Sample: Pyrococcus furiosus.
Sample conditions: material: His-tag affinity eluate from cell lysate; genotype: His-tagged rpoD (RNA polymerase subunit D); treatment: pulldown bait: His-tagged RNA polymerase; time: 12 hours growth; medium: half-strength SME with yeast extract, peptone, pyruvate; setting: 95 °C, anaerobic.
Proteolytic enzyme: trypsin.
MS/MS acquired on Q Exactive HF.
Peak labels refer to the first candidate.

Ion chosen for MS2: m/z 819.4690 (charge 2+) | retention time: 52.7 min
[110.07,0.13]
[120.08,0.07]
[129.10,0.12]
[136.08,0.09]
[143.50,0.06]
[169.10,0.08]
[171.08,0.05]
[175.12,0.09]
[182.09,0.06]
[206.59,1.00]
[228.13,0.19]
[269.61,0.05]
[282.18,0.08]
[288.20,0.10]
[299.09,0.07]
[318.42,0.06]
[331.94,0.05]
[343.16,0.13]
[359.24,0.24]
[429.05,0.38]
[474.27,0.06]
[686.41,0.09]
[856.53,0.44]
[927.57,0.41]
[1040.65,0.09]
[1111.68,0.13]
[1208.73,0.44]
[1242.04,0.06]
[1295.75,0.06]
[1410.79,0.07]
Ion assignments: y1 +R at 175.12, y3 +LA at 359.24, y4 +D at 474.27, y6 +LV at 686.41, y8 +GL at 856.53, y9 +A at 927.57, y10 +L at 1040.65, y11 +A at 1111.68, y12 +P at 1208.73, y13 +S at 1295.75, y14 +D at 1410.79, b2 +IN at 228.13, b3 +D at 343.16, internal PA at 169.10, internal PAL at 282.18
Rank 1: INDSPALAGLLVDLAR, probability 99%
Mods: none
Chemical formula: C72H124N20O23
Precursor mass error: +5.3 ppm
Matched intensity: 52%
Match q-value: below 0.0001
Organism: Pyrococcus furiosus
Observed mass: 1636.923 Da
Order not shown by the fragments: I1-N2, G9-L10, L11-V12, L14-A15